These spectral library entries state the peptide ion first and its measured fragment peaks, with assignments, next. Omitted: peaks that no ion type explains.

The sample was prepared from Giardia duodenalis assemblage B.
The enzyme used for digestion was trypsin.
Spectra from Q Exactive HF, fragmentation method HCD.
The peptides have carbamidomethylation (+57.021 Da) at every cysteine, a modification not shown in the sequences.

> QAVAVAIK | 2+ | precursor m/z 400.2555
    72.081	6017 = V immonium
    84.045	1293 = Q-NH3 immonium
    84.081	1903 = K-NH3 immonium
    86.097	10000 = L/I immonium
    101.071	696 = a1
    129.102	2610 = y1-H2O
    130.086	1640 = y1-NH3
    143.118	723 = int AV-CO
    147.113	3956 = y1
    157.133	1380 = int AI-CO
    171.112	615 = int AV
    172.107	576 = a2
    182.092	784 = b2-H2O
    183.076	1050 = b2-NH3
    185.128	711 = int AI
    242.149	886 = int AVA
    260.196	1012 = y2
    282.145	1012 = b3-NH3
    331.234	1335 = y3
    352.198	516 = b4-H2O
    353.181	525 = b4-NH3
    391.249	2061 = precursor-H2O^2
    430.301	1105 = y4
    451.269	924 = b5-H2O
    501.338	1891 = y5
    522.303	1593 = b6-H2O
    600.410	518 = y6
Estimated confidence: confident, 99%

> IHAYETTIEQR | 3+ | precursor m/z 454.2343
    101.071	1868 = Q immonium
    102.056	4502 = E immonium
    110.071	2480 = H immonium
    136.076	4897 = Y immonium
    175.119	6470 = y1
    251.150	4341 = b2
    286.152	984 = y2-NH3
    303.177	6104 = y2
    322.187	2834 = b3
    414.209	1802 = y3-H2O
    432.219	10000 = y3
    448.232	4922 = precursor-H2O^3
    485.249	1709 = b4
    501.207	1024 = int HAYE
    545.305	5742 = y4
    614.296	1791 = b5
    646.349	2064 = y5
    697.332	1462 = b6-H2O
Estimated confidence: confident, 99%